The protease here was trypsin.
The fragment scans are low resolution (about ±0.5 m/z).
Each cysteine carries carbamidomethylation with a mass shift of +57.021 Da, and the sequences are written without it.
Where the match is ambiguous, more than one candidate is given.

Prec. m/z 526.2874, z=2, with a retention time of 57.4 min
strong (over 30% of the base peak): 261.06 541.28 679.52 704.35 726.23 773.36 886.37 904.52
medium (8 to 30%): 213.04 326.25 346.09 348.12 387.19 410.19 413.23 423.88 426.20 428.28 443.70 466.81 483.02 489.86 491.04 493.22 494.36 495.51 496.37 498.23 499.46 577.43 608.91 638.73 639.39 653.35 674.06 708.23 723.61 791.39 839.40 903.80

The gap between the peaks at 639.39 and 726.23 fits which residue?
Gap 86.84: serine (S), residue mass 87.03.

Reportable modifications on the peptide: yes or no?
None.

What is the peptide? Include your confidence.
VLLSQYSLE (very high)

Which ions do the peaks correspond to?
{"213.04": "b2", "261.06": "y2", "326.25": "b3", "348.12": "y3", "413.23": "b4", "493.22": "y4-H2O", "541.28": "b5", "639.39": "y5", "704.35": "b6", "708.23": "y6-H2O", "726.23": "y6", "773.36": "b7-H2O", "791.39": "b7", "839.40": "y7", "886.37": "b8-H2O", "904.52": "b8"}